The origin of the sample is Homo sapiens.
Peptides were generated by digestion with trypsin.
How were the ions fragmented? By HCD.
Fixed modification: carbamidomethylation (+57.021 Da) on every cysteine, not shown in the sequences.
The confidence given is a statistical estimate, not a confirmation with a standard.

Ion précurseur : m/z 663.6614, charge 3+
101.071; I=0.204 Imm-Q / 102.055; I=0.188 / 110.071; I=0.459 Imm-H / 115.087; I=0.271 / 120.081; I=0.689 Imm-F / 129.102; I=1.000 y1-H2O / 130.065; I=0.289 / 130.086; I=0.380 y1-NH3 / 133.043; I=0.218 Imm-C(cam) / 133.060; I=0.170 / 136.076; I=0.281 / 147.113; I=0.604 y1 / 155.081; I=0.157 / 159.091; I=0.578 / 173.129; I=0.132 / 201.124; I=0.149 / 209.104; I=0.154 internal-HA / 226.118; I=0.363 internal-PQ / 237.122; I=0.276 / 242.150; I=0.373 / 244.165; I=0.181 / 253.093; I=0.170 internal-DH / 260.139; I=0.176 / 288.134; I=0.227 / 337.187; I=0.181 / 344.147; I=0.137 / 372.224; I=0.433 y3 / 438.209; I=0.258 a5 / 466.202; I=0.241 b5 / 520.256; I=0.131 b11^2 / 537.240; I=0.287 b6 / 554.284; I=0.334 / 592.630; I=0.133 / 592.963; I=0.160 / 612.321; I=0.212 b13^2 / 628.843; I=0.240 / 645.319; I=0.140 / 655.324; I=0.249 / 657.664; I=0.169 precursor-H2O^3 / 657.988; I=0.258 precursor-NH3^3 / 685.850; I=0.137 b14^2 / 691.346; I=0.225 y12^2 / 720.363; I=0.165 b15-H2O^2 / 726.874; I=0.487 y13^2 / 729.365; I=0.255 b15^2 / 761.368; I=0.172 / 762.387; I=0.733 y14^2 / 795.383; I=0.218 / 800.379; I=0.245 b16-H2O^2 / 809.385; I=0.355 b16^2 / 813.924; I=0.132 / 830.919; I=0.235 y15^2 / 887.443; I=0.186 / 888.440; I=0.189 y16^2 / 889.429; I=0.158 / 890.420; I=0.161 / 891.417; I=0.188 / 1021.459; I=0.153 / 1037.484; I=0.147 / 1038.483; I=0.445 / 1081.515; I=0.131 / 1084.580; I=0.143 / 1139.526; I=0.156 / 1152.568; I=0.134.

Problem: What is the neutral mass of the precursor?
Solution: Multiplying (m/z − 1.00728) by 3 gives a neutral mass of 1987.962 Da.

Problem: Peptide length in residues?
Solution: Length: 19 residues.

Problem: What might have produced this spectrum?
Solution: GGVDHAAAFGRIAFSCPQK
Chance of being right: 99%
Lower-ranked matches: none found

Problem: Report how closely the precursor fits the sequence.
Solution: The error is -3.2 ppm, given a calculated m/z of 663.6635.

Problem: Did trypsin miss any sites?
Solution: It contains 1, located after R11.

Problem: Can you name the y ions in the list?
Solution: y1, y3, y12, y13, y14, y15 and y16.

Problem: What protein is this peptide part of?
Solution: Glyoxalase domain-containing protein 4 (GLOD4, Q9HC38), residues 206 to 224.